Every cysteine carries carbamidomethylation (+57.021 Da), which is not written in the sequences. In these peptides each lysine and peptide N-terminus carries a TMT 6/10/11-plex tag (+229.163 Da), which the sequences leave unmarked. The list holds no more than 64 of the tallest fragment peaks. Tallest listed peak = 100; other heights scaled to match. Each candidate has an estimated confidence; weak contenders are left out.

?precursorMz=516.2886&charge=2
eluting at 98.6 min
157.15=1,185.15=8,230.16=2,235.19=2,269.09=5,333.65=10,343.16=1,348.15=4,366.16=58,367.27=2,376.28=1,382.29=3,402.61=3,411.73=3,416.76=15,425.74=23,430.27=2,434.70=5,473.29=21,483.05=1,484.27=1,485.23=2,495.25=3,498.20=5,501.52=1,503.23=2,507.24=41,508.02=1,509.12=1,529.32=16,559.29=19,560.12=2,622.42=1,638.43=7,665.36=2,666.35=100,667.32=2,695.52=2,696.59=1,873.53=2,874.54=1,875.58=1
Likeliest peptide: SIVHPSY
Estimated confidence: secure
Formula: C45[13C]4H75N10[15N]O13
Monoisotopic mass: 1030.5650 Da
Precursor mass error: -2.3 ppm
Share of listed intensity explained: 76%
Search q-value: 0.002
Peptide ends: one end was not made by the enzyme
Fragment annotation:
269.09,y2
333.65,b4 2+
348.15,y3-H2O
366.16,y3
367.27,y3 iso1
382.29,b5 2+
416.76,b6-H2O 2+
425.74,b6 2+
430.27,b2
485.23,y4-H2O
503.23,y4
507.24,parent-H2O 2+
529.32,b3
638.43,a4
666.35,b4
667.32,b4 iso1

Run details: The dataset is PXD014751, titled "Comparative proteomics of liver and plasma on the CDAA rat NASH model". The biological material was derived from Rattus norvegicus. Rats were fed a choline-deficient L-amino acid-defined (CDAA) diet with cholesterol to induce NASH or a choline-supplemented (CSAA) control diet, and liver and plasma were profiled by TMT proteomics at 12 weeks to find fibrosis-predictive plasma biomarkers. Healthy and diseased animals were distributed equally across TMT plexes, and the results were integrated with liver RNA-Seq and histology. Conditions of this sample: strain: Han Wistar (RjHan:WI); time: 12 weeks on diet; diet: CDAA and CSAA animals mixed in one TMT plex. Peptides were produced with trypsin as the protease. Mass spectrometer Orbitrap Fusion Lumos, fragmentation CID. MS2 resolution: low (0.5 m/z tolerance).